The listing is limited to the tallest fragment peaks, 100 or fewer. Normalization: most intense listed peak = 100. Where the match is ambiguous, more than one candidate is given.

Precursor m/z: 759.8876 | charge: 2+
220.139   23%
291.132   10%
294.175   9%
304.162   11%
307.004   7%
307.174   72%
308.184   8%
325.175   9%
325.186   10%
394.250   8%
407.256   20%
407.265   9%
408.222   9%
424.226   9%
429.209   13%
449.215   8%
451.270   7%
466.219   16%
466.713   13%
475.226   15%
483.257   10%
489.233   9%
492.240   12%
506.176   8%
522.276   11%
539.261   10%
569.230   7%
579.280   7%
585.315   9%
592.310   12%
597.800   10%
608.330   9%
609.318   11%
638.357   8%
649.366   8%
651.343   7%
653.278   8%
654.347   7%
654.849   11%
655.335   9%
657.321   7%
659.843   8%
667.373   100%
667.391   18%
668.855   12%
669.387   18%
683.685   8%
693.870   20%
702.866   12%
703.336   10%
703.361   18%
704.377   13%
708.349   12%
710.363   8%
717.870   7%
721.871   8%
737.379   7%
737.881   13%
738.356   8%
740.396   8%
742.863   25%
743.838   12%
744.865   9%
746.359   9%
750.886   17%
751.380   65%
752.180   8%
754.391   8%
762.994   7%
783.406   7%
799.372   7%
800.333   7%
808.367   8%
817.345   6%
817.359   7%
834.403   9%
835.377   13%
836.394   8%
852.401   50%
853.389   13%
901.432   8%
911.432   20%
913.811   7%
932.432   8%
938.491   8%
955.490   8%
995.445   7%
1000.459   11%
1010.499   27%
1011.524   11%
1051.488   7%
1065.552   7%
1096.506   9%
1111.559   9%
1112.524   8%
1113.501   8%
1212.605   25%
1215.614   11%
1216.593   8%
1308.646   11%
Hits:
#1 NPLT[-18.0106]TVEDPYLFK | about even, 40%
Precursor neutral mass: 1517.761 Da
Fragment ions:
y2 294.175
y3 407.265
y5 667.373
y7 911.432
y8 1010.499
y9 1111.559
y10++ 597.800
y11++ 654.347
y12++ 702.866
b3 325.186
b4 408.222
b6 608.330
b7 737.379
b8 852.401
b10 1112.524
y12-H2O++ 693.870
b3-H2O 307.174
b5-NH3 492.240
b8-H2O 834.403
b8-NH3 835.377
b9-NH3 932.432
precursor-H2O++ 750.886
precursor-NH3++ 751.380
int DPYL 489.233
y11++ 13C 654.849

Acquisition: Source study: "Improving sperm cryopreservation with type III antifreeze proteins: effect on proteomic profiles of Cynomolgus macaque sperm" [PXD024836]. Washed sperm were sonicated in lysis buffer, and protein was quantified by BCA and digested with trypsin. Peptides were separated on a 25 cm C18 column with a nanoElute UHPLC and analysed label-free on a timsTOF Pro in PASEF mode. Experimental condition: organism: Macaca fascicularis; material: sperm. Proteolysis was carried out with trypsin. Data were collected on timsTOF Pro.